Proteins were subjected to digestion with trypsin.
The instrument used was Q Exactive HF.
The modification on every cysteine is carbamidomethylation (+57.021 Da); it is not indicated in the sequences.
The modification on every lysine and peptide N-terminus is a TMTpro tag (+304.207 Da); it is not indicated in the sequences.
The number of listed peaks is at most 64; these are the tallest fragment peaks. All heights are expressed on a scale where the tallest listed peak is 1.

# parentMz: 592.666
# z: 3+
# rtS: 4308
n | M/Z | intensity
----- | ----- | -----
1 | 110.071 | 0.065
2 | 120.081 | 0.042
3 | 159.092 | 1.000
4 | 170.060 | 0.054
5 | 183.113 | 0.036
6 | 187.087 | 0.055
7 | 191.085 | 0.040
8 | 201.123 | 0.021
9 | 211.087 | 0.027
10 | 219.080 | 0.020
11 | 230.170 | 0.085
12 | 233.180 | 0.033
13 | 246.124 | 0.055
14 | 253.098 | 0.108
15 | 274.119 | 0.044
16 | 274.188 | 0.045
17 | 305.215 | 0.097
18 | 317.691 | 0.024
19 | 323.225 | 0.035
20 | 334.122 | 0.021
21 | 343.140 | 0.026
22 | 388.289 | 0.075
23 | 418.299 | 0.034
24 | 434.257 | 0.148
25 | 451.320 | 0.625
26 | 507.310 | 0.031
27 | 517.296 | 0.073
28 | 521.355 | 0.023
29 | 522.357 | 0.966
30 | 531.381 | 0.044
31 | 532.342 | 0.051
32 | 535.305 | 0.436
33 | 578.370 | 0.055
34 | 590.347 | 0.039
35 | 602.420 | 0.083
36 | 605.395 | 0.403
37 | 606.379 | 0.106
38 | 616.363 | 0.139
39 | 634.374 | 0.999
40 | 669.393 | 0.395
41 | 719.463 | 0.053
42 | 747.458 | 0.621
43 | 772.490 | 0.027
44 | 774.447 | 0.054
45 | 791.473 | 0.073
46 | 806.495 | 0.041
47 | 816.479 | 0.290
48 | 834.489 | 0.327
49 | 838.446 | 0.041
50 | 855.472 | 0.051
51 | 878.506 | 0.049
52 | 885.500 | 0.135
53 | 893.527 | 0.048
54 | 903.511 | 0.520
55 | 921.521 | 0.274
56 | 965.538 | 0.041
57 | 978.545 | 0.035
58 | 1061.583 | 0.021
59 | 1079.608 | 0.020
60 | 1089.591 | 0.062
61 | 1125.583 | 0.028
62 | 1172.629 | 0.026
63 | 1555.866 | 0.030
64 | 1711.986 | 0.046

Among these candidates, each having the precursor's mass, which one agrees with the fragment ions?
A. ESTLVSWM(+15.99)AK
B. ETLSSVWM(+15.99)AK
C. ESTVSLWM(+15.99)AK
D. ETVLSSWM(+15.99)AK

D - ETVLSSWM(+15.99)AK.

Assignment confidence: 99%
Ions assigned: immonium W (159.09), internal TV-H2O (183.11), internal M(+15.99)A-CO (191.09), internal TV (201.12), internal M(+15.99)A (219.08), internal SW-CO (246.12), internal SW (274.12), whole tag (305.22), internal WM(+15.99) (334.12), b1 (434.26), y1 (451.32), a2 (507.31), b2-H2O (517.30), y2 (522.36), b2 (535.31), y3-CH4SO (605.40), a3 (606.38), b3-H2O (616.36), b3 (634.37), y3 (669.39), a4 (719.46), b4 (747.46), y4-CH4SO (791.47), a5 (806.50), b5-H2O (816.48), b5 (834.49), y4-NH3 (838.45), y4 (855.47), y5-CH4SO (878.51), a6 (893.53), b6-H2O (903.51), b6 (921.52), y6-CH4SO (965.54), b7-H2O (1089.59)